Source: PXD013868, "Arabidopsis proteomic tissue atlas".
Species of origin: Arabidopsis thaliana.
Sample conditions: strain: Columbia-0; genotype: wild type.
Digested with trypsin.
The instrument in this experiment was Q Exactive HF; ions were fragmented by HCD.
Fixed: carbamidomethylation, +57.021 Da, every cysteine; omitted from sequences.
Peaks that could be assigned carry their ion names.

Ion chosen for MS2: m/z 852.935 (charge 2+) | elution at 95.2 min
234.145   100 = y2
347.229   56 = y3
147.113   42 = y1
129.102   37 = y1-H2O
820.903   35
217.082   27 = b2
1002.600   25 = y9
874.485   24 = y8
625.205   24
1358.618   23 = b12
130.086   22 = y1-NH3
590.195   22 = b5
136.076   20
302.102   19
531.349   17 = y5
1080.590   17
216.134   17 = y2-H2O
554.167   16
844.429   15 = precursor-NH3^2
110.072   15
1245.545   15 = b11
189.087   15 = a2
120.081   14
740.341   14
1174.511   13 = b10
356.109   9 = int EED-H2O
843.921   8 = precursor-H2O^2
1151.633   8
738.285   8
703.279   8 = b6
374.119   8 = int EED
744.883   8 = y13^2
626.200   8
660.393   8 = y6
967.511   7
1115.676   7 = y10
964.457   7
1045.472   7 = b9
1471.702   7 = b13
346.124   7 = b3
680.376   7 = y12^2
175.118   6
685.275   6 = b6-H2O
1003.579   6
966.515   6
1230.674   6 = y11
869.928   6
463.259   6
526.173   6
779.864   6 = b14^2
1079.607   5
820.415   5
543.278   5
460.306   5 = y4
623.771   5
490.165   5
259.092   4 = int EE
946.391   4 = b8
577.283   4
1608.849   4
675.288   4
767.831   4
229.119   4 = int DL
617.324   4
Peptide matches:
  SEEEDLKDVEALLSK - 90%
Modified residues: none
Monoisotopic mass: 1703.8465 Da
Bonds covered: 13 of 14
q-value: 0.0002
Observed mass: 1703.855 Da
Order taken from the database: S1-E2